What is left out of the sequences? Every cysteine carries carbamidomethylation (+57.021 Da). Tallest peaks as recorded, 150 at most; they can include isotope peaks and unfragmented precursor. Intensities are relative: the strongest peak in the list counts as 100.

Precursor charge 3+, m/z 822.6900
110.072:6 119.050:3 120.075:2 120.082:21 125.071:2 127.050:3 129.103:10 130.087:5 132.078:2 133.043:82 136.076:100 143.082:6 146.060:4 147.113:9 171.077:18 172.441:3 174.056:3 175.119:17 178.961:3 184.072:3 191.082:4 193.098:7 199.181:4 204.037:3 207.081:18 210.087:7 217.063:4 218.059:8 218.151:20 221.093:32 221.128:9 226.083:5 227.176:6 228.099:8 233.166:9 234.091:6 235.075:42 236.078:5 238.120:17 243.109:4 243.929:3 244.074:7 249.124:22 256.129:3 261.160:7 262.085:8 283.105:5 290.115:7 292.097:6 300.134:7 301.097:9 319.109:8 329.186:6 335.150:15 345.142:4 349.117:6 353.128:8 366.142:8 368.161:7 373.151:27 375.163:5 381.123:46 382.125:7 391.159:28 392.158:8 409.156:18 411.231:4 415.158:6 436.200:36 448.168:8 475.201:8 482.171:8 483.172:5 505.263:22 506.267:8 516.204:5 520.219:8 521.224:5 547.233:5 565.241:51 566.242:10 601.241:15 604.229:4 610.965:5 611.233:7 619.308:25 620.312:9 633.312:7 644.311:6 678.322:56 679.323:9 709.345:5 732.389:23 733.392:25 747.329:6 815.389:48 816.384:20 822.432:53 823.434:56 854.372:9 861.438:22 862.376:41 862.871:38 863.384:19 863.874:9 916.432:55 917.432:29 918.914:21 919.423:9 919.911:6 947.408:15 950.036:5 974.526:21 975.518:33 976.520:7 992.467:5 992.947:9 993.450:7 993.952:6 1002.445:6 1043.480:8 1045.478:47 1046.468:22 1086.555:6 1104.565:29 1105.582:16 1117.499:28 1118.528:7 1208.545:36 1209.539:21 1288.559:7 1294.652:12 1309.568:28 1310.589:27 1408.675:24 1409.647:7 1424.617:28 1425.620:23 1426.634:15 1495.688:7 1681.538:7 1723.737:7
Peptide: YGCTFIGNQDTYETHLETCR as its M+1 isotope (confidence 0.90)
Matched intensity: 50%; Species: Homo sapiens; Neutral mass: 2465.048 Da (M+1 peak)
Marked peaks:
mz,ion
110.072,immonium H
120.082,immonium F
133.043,immonium C(cam)
136.076,immonium Y
175.119,y1
193.098,a2
210.087,y3-NH3++
218.059,int. GC
221.093,b2
221.128,int. TF-CO
233.166,int. FI-CO
234.091,int. CT-CO
243.109,int. NQ
244.074,int. CT-H2O
249.124,int. TF
261.160,int. FI
262.085,int. CT
300.134,int. GNQ
301.097,int. GCT-H2O
319.109,int. GCT
335.150,y2
345.142,int. QDT
353.128,a3
381.123,b3
382.125,b3 isotope
409.156,int. CTF
415.158,int. GNQD
436.200,y3
482.171,b4
547.233,y4-H2O
565.241,y4
566.242,y4 isotope
611.233,b5-H2O
678.322,y5
679.323,y5 isotope
815.389,y6
862.376,y14++
862.871,y14++ isotope
916.432,y7
917.432,y7 isotope
918.914,y15++
919.423,y15++ isotope
1045.478,y8
1208.545,y9
1209.539,y9 isotope
1424.617,y11
1425.620,y11 isotope
1426.634,y11 2nd isotope
1723.737,y14

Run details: The biological source of the sample is Homo sapiens. Sample conditions: strain: HEK293T; material: cells; method: Q Exactive, data-dependent MS/MS. Proteins were subjected to digestion with trypsin. Acquired with HCD fragmentation.